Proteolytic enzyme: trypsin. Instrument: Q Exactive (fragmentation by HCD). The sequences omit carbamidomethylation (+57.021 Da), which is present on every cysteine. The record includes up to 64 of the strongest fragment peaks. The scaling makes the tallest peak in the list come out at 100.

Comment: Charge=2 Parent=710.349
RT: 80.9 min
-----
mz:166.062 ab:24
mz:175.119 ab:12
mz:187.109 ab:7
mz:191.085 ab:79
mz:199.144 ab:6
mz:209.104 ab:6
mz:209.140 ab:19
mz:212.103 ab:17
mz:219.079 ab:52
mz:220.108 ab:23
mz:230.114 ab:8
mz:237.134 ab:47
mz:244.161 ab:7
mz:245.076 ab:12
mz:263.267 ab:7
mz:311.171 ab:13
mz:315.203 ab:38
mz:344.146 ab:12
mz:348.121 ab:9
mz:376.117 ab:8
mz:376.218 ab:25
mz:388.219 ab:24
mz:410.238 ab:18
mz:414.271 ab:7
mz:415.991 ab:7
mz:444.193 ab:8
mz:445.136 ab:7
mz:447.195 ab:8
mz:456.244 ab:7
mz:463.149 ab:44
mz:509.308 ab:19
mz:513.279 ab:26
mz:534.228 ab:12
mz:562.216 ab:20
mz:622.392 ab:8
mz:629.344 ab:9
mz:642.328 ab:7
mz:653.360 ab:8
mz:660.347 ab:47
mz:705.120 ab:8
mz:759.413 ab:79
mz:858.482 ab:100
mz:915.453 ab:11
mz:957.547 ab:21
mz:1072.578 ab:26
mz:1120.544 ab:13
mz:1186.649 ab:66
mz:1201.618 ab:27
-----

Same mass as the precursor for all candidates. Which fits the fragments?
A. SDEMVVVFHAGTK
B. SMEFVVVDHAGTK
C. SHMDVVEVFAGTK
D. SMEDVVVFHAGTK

Choice D, SMEDVVVFHAGTK. Number of matched b and y ions: 8 for A, 6 for B, 1 for C and 12 for D.

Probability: 99%
Interpreted peaks:
- a2, 191.085
- int. VV, 199.144
- int. HA, 209.104
- int. AGT-H2O, 212.103
- b2, 219.079
- int. AGT, 230.114
- int. ED, 245.076
- int. EDV, 344.146
- b3, 348.121
- int. MED, 376.117
- y4, 376.218
- b4-H2O, 445.136
- b4, 463.149
- y5, 513.279
- b5, 562.216
- y6, 660.347
- y7, 759.413
- y8, 858.482
- y9, 957.547
- y10, 1072.578
- y11, 1201.618